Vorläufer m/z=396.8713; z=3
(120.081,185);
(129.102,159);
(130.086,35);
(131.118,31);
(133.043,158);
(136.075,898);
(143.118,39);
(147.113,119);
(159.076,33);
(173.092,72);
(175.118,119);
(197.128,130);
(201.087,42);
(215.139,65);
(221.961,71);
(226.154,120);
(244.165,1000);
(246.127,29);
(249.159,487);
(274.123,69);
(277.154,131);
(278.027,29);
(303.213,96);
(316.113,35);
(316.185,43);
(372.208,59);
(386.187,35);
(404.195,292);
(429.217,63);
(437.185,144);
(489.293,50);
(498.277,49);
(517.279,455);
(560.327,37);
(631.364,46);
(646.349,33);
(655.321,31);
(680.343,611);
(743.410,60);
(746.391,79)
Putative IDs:
1. ELAEDAAWKR | fairly confident, 90%
Modified residues: none | Formula: C52H81N15O17 | Error: -1.2 ppm | Bonds covered: 6 of 9 | Precursor neutral mass: 1187.592 Da | Residues whose order the peaks leave open: E1-E4
Interpreted peaks:
(120.081,185) "unknown";
(129.102,159) "unknown";
(130.086,35) "unknown";
(131.118,31) "unknown";
(133.043,158) "unknown";
(136.075,898) "unknown";
(143.118,39) "unknown";
(147.113,119) "unknown";
(159.076,33) "unknown";
(173.092,72) "unknown";
(175.118,119) "y1";
(197.128,130) "unknown";
(201.087,42) "unknown";
(215.139,65) "a2";
(221.961,71) "unknown";
(226.154,120) "unknown";
(244.165,1000) "unknown";
(246.127,29) "unknown";
(249.159,487) "unknown";
(274.123,69) "unknown";
(277.154,131) "unknown";
(278.027,29) "unknown";
(303.213,96) "y2";
(316.113,35) "unknown";
(316.185,43) "y5 2+";
(372.208,59) "unknown";
(386.187,35) "unknown";
(404.195,292) "unknown";
(429.217,63) "y7-H2O 2+";
(437.185,144) "unknown";
(489.293,50) "y3";
(498.277,49) "unknown";
(517.279,455) "unknown";
(560.327,37) "y4";
(631.364,46) "y5";
(646.349,33) "unknown";
(655.321,31) "unknown";
(680.343,611) "unknown";
(743.410,60) "unknown";
(746.391,79) "y6"

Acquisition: Enzymatic digestion was performed using trypsin. Which instrument? Q Exactive HF.